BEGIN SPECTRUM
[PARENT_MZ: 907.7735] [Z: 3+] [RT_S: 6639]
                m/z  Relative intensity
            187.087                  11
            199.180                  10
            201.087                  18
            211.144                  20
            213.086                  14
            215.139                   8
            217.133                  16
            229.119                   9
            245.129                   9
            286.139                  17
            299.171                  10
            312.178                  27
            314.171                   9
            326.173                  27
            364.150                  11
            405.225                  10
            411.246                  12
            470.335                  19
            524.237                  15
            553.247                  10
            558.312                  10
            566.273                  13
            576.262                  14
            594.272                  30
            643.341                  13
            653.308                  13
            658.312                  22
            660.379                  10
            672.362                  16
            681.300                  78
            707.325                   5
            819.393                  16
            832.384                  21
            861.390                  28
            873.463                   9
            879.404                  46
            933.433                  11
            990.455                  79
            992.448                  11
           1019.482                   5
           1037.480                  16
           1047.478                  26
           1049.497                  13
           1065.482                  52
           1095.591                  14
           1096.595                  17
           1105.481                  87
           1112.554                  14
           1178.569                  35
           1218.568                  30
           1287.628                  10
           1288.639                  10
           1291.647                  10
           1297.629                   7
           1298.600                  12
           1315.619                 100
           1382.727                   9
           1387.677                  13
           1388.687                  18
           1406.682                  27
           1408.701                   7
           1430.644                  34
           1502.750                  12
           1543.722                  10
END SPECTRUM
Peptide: C[Pyro-carbamidomethyl]VLTHSPTWIIDPIDGTC[Carbamidomethyl]NFVHR
Conf.: medium, 70%
Runners-up: none of these - very low, 30%
Precursor neutral mass: 2720.299 Da
Assigned peaks:
1315.62 y11
1105.48 y9
990.46 y8
681.30 b6
1065.48 b9
879.40 b8
1178.57 b10
1430.64 y12
594.27 b5
1218.57 y10
861.39 b8-H2O
326.17 IDP internal
1406.68 b12
312.18 y2
1047.48 b9-H2O
658.31 y11++
832.38 y6
211.14 PI internal
286.14 SPT internal
1037.48 a9
672.36 y5
524.24 b9-H2O++
576.26 b5-H2O
213.09 DP internal
653.31 a6
566.27 a5
1298.60 y11-NH3
411.25 y3
933.43 y7
558.31 y4
553.25 y9++
1543.72 y13
1291.65 b11
229.12 ID internal
215.14 LT internal

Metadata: Taxonomy: Homo sapiens. Sample conditions: strain: SW1710; material: cultured cells; genotype: empty vector control; health: urothelial carcinoma; medium: DMEM GlutaMAX with 10% fetal calf serum. Proteins were digested with trypsin. Recorded with HCD fragmentation (instrument: Q Exactive).